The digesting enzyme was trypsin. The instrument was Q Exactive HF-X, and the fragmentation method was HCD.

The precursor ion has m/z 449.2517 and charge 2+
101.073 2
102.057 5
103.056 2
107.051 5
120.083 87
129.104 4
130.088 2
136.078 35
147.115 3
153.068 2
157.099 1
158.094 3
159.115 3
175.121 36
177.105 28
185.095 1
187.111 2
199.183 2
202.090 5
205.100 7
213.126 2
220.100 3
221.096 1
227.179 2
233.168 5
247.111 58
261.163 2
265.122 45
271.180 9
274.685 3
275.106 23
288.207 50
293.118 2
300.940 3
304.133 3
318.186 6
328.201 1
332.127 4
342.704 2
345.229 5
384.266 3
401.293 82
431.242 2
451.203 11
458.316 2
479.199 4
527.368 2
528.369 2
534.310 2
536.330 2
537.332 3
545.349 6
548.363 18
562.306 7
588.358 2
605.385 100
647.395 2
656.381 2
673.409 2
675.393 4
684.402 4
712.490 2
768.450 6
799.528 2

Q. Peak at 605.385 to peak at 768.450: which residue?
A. The distance between the peaks is 163.065, which fits the residue mass of tyrosine (Y), 163.063.

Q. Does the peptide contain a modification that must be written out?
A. None.

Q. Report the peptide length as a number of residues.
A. Length: 7 residues.

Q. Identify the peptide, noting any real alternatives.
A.
* EYGFILR | confident, 99%

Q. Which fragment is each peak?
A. a1 = 102.057; immonium F = 120.083; immonium Y = 136.078; y1-NH3 = 158.094; y1 = 175.121; GF-CO internal = 177.105; IL-CO internal = 199.183; GF internal = 205.100; YG internal = 221.096; IL internal = 227.179; FI-CO internal = 233.168; FI internal = 261.163; a2 = 265.122; y2-NH3 = 271.180; y4++ = 274.685; b2-H2O = 275.106; y2 = 288.207; b2 = 293.118; GFI internal = 318.186; b3-H2O = 332.127; y3-NH3 = 384.266; y3 = 401.293; b4-H2O = 479.199; y4 = 548.363; y5-NH3 = 588.358; y5 = 605.385; y6 = 768.450

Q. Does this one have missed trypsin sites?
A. None present.

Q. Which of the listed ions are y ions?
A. y1, y2, y3, y4, y5 and y6.

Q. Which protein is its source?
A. D-alanyl-D-alanine carboxypeptidase (CKN69_01565, A0A7Z8D0B9, Carnobacterium divergens), residues 197 to 203.